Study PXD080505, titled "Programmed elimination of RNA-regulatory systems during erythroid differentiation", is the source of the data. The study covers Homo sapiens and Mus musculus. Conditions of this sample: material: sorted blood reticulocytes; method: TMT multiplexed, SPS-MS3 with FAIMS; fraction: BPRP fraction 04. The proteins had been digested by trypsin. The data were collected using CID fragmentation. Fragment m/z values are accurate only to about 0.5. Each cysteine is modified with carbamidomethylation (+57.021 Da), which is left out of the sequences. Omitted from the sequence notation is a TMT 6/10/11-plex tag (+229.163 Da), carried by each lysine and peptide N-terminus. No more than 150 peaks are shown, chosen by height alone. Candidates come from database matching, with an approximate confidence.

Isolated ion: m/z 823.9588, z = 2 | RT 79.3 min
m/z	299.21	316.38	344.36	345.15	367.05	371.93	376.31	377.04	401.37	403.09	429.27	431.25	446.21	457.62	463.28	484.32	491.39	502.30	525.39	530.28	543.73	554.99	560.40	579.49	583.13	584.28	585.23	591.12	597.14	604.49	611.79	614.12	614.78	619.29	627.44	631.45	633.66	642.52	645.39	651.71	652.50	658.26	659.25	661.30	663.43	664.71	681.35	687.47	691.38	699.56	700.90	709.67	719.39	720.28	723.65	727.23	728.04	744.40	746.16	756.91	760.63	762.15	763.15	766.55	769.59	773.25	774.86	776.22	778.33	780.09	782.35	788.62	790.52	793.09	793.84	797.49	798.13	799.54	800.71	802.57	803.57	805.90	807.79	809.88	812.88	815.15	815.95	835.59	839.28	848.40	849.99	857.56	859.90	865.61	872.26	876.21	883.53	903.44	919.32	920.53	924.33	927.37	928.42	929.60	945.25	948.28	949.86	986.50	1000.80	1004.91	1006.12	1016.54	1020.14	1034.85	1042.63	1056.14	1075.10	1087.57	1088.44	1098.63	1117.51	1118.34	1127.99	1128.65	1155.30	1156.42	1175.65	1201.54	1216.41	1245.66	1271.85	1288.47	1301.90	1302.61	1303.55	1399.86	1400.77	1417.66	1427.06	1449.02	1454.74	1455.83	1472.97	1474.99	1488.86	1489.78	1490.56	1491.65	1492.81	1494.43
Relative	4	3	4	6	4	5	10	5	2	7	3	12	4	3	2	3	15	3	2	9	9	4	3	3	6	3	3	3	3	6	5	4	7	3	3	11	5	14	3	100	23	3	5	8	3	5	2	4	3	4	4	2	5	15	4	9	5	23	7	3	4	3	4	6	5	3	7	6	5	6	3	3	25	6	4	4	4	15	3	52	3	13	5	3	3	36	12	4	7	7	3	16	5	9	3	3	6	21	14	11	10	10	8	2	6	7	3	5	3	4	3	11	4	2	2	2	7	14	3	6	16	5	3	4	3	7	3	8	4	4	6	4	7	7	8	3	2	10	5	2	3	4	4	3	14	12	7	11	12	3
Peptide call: NSVMELIANGTLR (confidence 0.98)
Modified residues: only the fixed ones; Elemental formula: C67[13C]4H124N19[15N]O22S; Calculated mass: 1645.9024 Da; Precursor error: +0.4 ppm; Intensity explained: 23%; Bonds covered: 9 of 12; Precursor neutral mass: 1645.903 Da; Order taken from the database: G10-R13
Interpreted peaks:
- parent-H2O 2+, 815.15
- b5, 790.52
- y7, 744.40
- b6, 903.44
- y8, 857.56
- y10, 1117.51
- b8, 1087.57
- b2, 431.25
- b7, 1016.54
- y6, 631.45
- b3, 530.28
- b4, 661.30
- y12, 1303.55
- b9, 1201.54
- y9, 986.50
- y10 M+1, 1118.34
- b12-NH3, 1455.83
- y4, 446.21
- b5-NH3, 773.25
- b8 M+1, 1088.44
- b12-H2O, 1454.74
- a3, 502.30